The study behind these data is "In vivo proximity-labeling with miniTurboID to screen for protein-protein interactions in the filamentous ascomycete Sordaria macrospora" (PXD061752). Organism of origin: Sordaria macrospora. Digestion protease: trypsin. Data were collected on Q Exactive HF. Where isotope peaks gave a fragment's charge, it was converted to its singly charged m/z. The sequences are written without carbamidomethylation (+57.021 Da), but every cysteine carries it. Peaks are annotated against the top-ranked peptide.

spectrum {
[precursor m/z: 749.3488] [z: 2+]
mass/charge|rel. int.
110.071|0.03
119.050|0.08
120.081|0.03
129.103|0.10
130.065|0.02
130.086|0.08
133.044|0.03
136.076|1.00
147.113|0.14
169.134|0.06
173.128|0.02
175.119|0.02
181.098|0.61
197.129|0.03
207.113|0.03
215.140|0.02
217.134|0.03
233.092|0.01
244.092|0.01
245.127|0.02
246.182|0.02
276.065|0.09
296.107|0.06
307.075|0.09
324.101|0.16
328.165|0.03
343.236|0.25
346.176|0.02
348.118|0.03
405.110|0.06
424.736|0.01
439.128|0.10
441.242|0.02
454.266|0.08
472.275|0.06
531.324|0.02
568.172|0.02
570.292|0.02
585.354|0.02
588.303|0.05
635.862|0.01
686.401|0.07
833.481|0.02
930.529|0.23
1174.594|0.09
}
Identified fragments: 120.081 immonium F, 129.103 y1-H2O, 130.086 y1-NH3, 133.044 immonium C(cam), 136.076 immonium Y, 147.113 y1, 169.134 internal-PV-CO, 197.129 internal-PV, 215.140 internal-TI, 217.134 internal-PF-CO, 245.127 internal-PF, 246.182 y2, 276.065 internal-CD, 296.107 a2, 324.101 b2, 328.165 internal-PFT-H2O, 343.236 y3, 346.176 internal-PFT, 405.110 internal-CDE, 439.128 b3, 454.266 y4-H2O, 472.275 y4, 568.172 b4, 585.354 y5, 588.303 internal-PFTIE, 686.401 y6, 833.481 y7, 930.529 y8, 1174.594 y10
Best candidate: YCDEPFTIEPVK
ID confidence: 99%
PTMs: only the fixed ones | Mass error: -1.8 ppm | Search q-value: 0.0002